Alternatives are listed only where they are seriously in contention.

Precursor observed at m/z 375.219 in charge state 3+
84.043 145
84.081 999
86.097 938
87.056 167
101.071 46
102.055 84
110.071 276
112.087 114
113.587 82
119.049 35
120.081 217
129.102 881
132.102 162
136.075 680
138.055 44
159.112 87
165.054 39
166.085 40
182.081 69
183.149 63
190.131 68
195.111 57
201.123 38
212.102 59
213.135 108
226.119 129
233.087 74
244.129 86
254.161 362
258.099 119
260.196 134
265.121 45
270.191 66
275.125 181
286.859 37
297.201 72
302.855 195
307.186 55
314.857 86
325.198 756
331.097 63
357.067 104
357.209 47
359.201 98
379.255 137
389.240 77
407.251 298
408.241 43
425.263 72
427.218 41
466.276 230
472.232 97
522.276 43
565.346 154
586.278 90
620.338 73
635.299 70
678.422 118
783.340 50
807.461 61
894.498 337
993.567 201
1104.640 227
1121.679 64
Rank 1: RLHPNIKVM(ox)
Match confidence: 98%
Formula: C49H86N16O12S
Matched intensity: 32%
Backbone bonds with an ion: 4 of 8
Source protein: Phospholipase D1 (PLD1, Q13393)
Location: 440-448
Species: Homo sapiens
Residues whose order the peaks leave open: R1-L2, N5-K7, V8-M9
Assignments:
84.081: immonium K-17
86.097: immonium L/I
87.056: immonium N
102.055: y1-64
110.071: immonium H
112.087: immonium R-17
201.123: y2-64
265.121: y2
270.191: b2
357.209: b6-18^2
359.201: y6^2
379.255: a3
389.240: b3-18
407.251: b3
620.338: y5

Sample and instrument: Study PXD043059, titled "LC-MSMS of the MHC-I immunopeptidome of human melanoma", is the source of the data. Sampled organism(s): Homo sapiens. The sample: extract: MHC class I immunoprecipitated peptides. No protease was added before measurement. Acquisition instrument: orbitrap.